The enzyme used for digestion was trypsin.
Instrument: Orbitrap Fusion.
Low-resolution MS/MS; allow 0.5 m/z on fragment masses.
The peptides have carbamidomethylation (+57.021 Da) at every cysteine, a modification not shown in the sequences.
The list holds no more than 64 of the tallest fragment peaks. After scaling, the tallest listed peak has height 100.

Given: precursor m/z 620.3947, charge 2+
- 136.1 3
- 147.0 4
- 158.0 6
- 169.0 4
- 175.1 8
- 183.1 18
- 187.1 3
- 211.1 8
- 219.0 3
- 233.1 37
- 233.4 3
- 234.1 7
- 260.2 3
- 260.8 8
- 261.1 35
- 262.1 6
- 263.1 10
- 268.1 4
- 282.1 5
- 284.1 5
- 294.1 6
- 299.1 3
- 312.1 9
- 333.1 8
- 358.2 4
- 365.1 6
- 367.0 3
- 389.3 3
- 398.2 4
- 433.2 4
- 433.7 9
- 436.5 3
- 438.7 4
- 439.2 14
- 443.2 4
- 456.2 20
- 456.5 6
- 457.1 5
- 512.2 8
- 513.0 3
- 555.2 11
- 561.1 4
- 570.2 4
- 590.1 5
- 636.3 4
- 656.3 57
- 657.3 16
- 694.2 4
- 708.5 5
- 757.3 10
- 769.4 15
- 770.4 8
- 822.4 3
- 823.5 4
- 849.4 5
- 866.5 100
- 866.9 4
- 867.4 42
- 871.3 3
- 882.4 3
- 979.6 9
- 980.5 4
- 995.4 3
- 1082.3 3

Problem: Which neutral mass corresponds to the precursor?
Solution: 1238.775 Da, the result of (m/z minus 1.00728) times 2.

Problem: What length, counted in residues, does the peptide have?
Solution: Length: 11 residues.

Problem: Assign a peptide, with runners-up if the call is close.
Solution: FLLPITVPALR
Match probability: 0.99

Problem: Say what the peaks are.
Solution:
m/z 175.1: y1
m/z 456.2: y4
m/z 555.2: y5
m/z 656.3: y6
m/z 769.4: y7
m/z 866.5: y8
m/z 433.7: y8++
m/z 979.6: y9
m/z 261.1: b2
m/z 158.0: y1-NH3
m/z 439.2: y4-NH3
m/z 849.4: y8-NH3
m/z 233.1: a2
m/z 443.2: a4
m/z 657.3: y6 M+1
m/z 770.4: y7 M+1
m/z 980.5: y9 M+1

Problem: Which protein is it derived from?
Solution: Short-chain dehydrogenase/reductase SDR (Tery_2630, Q111J9), residues 286 to 296.

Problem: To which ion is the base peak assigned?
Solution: Peak at m/z 866.5, assigned y8: the last 8 residues (PITVPALR), charge 1+.